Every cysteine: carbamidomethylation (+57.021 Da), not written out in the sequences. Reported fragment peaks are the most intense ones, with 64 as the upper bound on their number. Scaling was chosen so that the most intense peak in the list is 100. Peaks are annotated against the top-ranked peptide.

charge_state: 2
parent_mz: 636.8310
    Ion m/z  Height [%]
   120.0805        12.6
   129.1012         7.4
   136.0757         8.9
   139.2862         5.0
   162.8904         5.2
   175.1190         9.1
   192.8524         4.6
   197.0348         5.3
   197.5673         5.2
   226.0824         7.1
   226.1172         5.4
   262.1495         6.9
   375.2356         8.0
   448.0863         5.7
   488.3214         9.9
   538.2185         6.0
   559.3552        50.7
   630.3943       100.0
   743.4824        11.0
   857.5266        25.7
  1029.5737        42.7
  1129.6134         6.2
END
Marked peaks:
y1	175.1190
y2	262.1495
y3	375.2356
y4	488.3214
y5	559.3552
y6	630.3943
y7	743.4824
y8	857.5266
y10	1029.5737
b2-H2O	226.0824
Sequence: ENGDNLAALLSR (confidence 99%)
Mods: none; Formula: C52H89N17O20; Theoretical neutral mass: 1271.6470 Da; Precursor mass error: +0.4 ppm; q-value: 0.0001; Protein's organism: Trichoplusia ni; Measured neutral mass: 1271.647 Da; Residues the ladder does not order: E1-N2, G3-D4

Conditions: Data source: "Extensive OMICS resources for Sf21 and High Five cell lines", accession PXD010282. Species listed for the study: Spodoptera frugiperda and Trichoplusia ni. Sample conditions: strain: High Five; material: cells; extract: tryptic peptides, high pH reversed-phase prefractionated; method: MaxQuant Andromeda peak list, HCD FTMS. The peptides come from proteins digested with trypsin. Multiply charged fragments may be listed at their singly charged m/z, since the data were charge-deconvoluted.